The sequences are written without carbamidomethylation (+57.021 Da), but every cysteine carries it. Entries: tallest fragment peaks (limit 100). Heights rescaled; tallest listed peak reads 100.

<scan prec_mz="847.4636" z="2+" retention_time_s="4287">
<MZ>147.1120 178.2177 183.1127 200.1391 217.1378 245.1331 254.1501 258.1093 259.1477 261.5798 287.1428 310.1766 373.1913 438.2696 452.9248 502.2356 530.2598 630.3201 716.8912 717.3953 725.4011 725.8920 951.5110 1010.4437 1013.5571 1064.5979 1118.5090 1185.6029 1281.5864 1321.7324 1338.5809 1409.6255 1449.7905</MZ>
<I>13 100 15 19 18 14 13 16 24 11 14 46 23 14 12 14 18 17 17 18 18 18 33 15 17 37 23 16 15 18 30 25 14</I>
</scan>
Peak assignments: y1 147.1120, int(AK) 200.1391, a2 217.1378, b2 245.1331, int(QE) 258.1093, y2 310.1766, b3 373.1913, y3 438.2696, b4 502.2356, b5 630.3201, y12-NH3++ 716.8912, y12-NH3++ M+1 717.3953, y12++ 725.4011, y8 951.5110, y9 1064.5979, b10 1185.6029, y11 1321.7324, y12 1449.7905
Rank 1: MLQEKIEEIAAKYK
Confidence: firm
Theoretical neutral mass: 1692.9120 Da
Precursor mass error: +0.4 ppm
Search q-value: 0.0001
Species: Macaca mulatta
Order taken from the database: M1-L2, E7-A10

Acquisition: Biological source: Macaca mulatta. Conditions of this sample: material: depleted plasma; health: cortical injury of primary motor cortex; time: 14 days after injury (before second infusion). The digest was prepared with trypsin. The mass spectrometer used was Orbitrap Fusion Lumos, with HCD as the fragmentation method.